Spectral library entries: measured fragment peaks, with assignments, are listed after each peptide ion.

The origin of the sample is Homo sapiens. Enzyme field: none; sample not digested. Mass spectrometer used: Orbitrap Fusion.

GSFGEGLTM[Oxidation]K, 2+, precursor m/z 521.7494
102.05 1 imm(E)
117.07 5 a2
120.08 100 imm(F)
127.05 2 b2-18
129.10 8 y1-18
130.09 3 y1-17
136.08 3
145.06 7 b2
147.11 5 y1
167.06 4
171.11 1 int(GL)
173.44 11
177.10 5 int(FG-28)
180.10 8
185.09 1
187.07 5 int(GE)
197.13 1
205.10 10 int(FG)
207.11 12 int(SF-28)
212.14 2
214.05 1
230.15 8 y2-64
235.11 2 int(SF)
243.13 3
243.15 3
244.09 4 int(GEG)
246.12 4
249.09 3 int(TM[Oxidation])
254.15 1 int(GLT-18)
256.11 2
257.09 2
260.16 1
261.13 2
272.16 3 int(GLT)
274.12 7 b3-18
276.10 2
276.14 3 y2-18
286.12 1
292.13 2 b3
294.15 15 y2
299.06 7
315.68 1
315.70 1
315.72 1
329.18 4
331.14 1 b4-18
331.20 14 y3-64
334.14 2 int(FGE)
346.14 1
346.98 2
349.15 3 b4
358.14 1
361.03 1
377.19 2 y3-18
383.19 1
395.20 21 y3
417.04 2
420.28 1
444.28 3 y4-64
449.72 1 y8^2
457.29 1
458.23 1
480.74 1
483.29 7
501.30 29 y5-64
508.28 4 y4
541.27 2
547.29 2 y5-18
565.30 25 y5
568.30 1
601.11 9
612.34 6
630.29 1 b7-18
630.35 16 y6-64
652.33 1
660.35 2
669.36 9
676.33 3 y6-18
687.37 76 y7-64
694.35 12 y6
719.32 1
733.36 8 y7-18
751.37 65 y7
759.45 1
816.42 1
834.44 14 y8-64
876.85 2
879.42 4
898.44 9 y8
Est. probability: 99%

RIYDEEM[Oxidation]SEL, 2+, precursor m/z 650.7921
102.06 13 imm(E)
112.09 1 imm(R-17)
125.07 1
129.10 1
132.10 7 y1
153.07 3
157.11 1
167.06 2
171.08 5
173.44 5
173.45 1
184.11 1
189.09 7 int(SE-28)
197.13 7
199.07 7 int(SE-18)
212.10 6
213.09 2
217.06 7 int(M[Oxidation]S-18)
217.08 14 int(SE)
225.04 1
225.17 1
235.08 1 int(M[Oxidation]S)
239.10 3
242.20 4 a2
243.13 14 y2-18
264.10 1
270.19 6 b2
277.09 5 int(EM[Oxidation])
282.11 2
283.13 2
285.01 1
315.54 2
315.57 2
315.59 1
330.17 1 y3-18
341.02 1
346.11 3 int(EM[Oxidation]S-18)
355.07 5
359.03 26
364.12 4 int(EM[Oxidation]S)
388.12 2
389.69 1
405.26 3 a3
419.00 1
420.11 2
420.15 3
420.18 1
427.20 1
429.09 5
433.26 11 b3
436.20 4
445.21 1
450.28 2
459.20 2
465.72 2
470.71 2
474.72 5
477.21 2 b7^2
479.72 4
487.91 1
488.72 3
530.24 2
531.26 5 b4-17
544.24 3
548.28 47 b4
553.24 3
579.12 1
587.72 1
609.79 1
632.38 2
660.30 2 b5-17
677.33 47 b5
694.28 2
720.37 2
732.98 1
778.37 24 a6
788.36 10 b6-18
806.37 100 b6
822.34 2
861.41 13
876.44 2
876.57 3
876.68 2
889.41 19 b7-64
890.40 2
907.42 18
931.42 3
948.44 13
953.40 37 b7
958.43 9
976.44 9 b8-64
1004.42 3
1012.44 12 a8
1022.43 23 b8-18
1040.44 18 b8
1077.49 13
1105.49 10
1169.48 12 b9
Est. probability: 99%

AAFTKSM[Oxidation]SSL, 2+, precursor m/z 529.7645
102.05 11
115.09 62 a2
120.08 100 imm(F)
129.10 44
130.09 3
132.10 26 y1
136.08 4
143.08 39 b2
147.08 3 int(SS-28)
147.11 4
157.06 4 int(SS-18)
173.13 7
173.44 14
175.07 6 int(SS)
176.11 3
183.08 12
185.09 3
191.12 13 int(AF-28)
201.09 6
201.12 5 y2-18
213.09 5
219.11 6 int(AF)
219.13 21 y2
221.13 8 int(FT-28)
230.15 10 int(TK)
233.15 4
235.07 20 int(SM[Oxidation])
244.17 12
245.13 4
249.12 6 int(FT)
270.15 5
275.21 5
284.12 14
288.77 3
290.15 7 b3
304.10 3 int(SM[Oxidation]S-18)
312.12 16
317.18 9 int(TKS)
317.21 3
317.23 3
322.11 5 int(SM[Oxidation]S)
341.22 40
345.89 5
359.21 4 int(FTK-18)
361.17 3
375.17 3
377.22 4 int(FTK)
379.18 4
391.13 7
391.20 6 b4
409.14 3 int(SM[Oxidation]SS)
410.69 3
422.30 4
422.34 5
428.23 3
431.30 4
454.27 3
454.30 3
458.22 3
464.25 5 int(FTKS)
467.23 3
469.82 3
501.21 4
519.23 5
537.24 6
540.23 7 y5
561.35 4
590.44 4
593.28 8
604.33 20 y6-64
606.33 7 b6
611.29 14
620.27 11
631.42 12
632.31 6
634.32 6
638.29 4
643.70 4
650.32 5 y6-18
668.33 38 y6
680.31 16
698.32 4
705.38 27 y7-64
728.47 54
733.35 8
751.36 8 y7-18
753.36 6 b7
767.34 18
769.38 61 y7
785.34 6
816.43 4
822.38 7 b8-18
852.45 36 y8-64
881.04 5
881.15 7
881.24 5
898.44 14 y8-18
916.44 44 y8
937.20 6
987.48 6 y9
Est. probability: 99%

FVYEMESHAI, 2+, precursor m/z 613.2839
102.05 5 imm(E)
104.05 20 imm(M)
110.07 15 imm(H)
115.09 2
119.08 5
129.10 38
132.10 2 y1
136.08 31 imm(Y)
146.06 3
147.11 2
155.08 3
167.08 2
170.06 5
173.09 4
173.45 8
174.05 3
188.07 15
195.06 3
195.08 4
201.09 4
201.12 17
204.37 2
209.10 5
210.41 2
212.65 2
217.08 2
219.15 60 a2
225.10 3
228.13 12
228.17 6
229.12 20
230.11 4
231.10 2
233.10 32
239.15 62
241.08 3
242.11 3
244.07 3
247.14 12 b2
259.09 2
261.09 25
265.12 6
284.49 2
293.11 5
296.14 4 int(SHA)
310.18 21
314.80 2
314.84 2
314.86 3
314.89 4
314.91 4
314.92 3
315.17 6
322.19 3 y3-18
336.13 3
340.20 9 y3
341.22 4
346.69 5
348.12 3 int(MES)
357.07 3
360.08 3
375.06 2
379.18 3
390.14 4
405.17 3
409.24 5
409.73 2
419.21 5
426.20 3
427.23 5 y4
428.25 4
444.21 4
491.17 10
549.16 4
556.22 6
556.27 4 y5
557.29 5
570.24 3
591.31 6
596.21 4
638.30 4
685.26 6
687.31 15 y6
692.37 100
741.36 4
749.30 5
777.29 6
807.40 17
816.36 7 y7
817.38 6
818.46 6
820.32 6
836.49 7
848.32 13
874.55 7
965.53 14
979.42 34 y8
997.48 21
1019.79 4
1094.58 8
Est. probability: 99%

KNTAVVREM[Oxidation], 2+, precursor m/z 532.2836
101.11 5 a1
128.11 1
129.10 50
130.09 1
147.11 2
166.05 2 y1
173.09 1
173.13 3
173.44 2
184.11 2
191.08 2
198.12 3
201.12 1
208.11 5
209.09 8
216.10 5
218.15 1
225.13 2 b2-18
226.12 12 b2-17
239.15 1
243.15 11 b2
269.13 2 int(NTA-18)
272.16 2 int(TAV)
277.09 2 y2-18
287.14 2 int(NTA)
309.16 2
326.18 1 b3-18
327.17 3 b3-17
344.19 2 b3
368.19 2
370.17 3
374.71 1
380.19 1
386.20 4 int(NTAV)
387.20 2 y3-64
400.23 1
415.23 2 b4
434.17 2 y3-17
435.76 3
449.76 2 b8^2
450.75 3
451.20 6 y3
457.26 3
486.27 9 y4-64
486.30 1 a5
491.28 4
491.77 7
514.30 2 b5
527.33 3
550.27 18 y4
585.34 17 y5-64
613.37 2 b6
628.38 3
631.33 3 y5-18
641.38 2
649.33 31 y5
656.37 27 y6-64
671.39 2
674.38 2
684.42 6
702.36 3 y6-18
713.39 1
720.37 34 y6
730.40 4
739.41 6
742.42 7
748.42 2
753.38 1
757.42 63 y7-64
767.41 2
770.42 2
777.39 2
782.42 2
785.43 6
788.43 3
799.45 12
803.41 13 y7-18
806.40 2
821.42 61 y7
831.41 3
844.45 3
845.44 2
853.45 9
854.44 11
863.44 5
871.46 100 y8-64
881.45 3
882.43 14
900.50 8
917.45 15 y8-18
920.43 2
928.42 2
935.46 73 y8
945.45 3
946.43 16
964.50 9
999.56 21
1028.52 6
1045.53 12
1063.56 29 precursor
Est. probability: 99%

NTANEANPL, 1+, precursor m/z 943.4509
142.96 5
173.44 55
173.45 27
186.09 12 int(AN)
198.09 12
199.07 7
212.10 7 int(NP)
216.10 80 b2
229.15 100 y2
239.48 7
241.13 7
244.09 58 int(NE)
262.85 7
267.14 8
268.09 9
269.12 43
270.11 8
287.14 19 b3
297.12 42 int(ANE-18)
298.10 16
308.16 11
309.15 26
315.13 87 int(ANE)
316.36 9
316.40 12
316.45 10
316.47 9
326.17 10
353.15 10
366.14 10
367.13 18
384.15 39 b4-17
398.17 14
401.18 29 b4
412.15 11
421.25 15
429.17 22 int(NEAN)
477.17 11
495.18 13
512.21 35 b5-18
513.20 43 b5-17
530.22 71 b5
538.23 14
539.21 15
556.24 14
566.22 39
567.21 15
583.25 34 b6-18
584.23 65 b6-17
601.26 28 b6
645.22 11
680.27 14
698.27 19 b7-17
879.07 13
Est. probability: 99%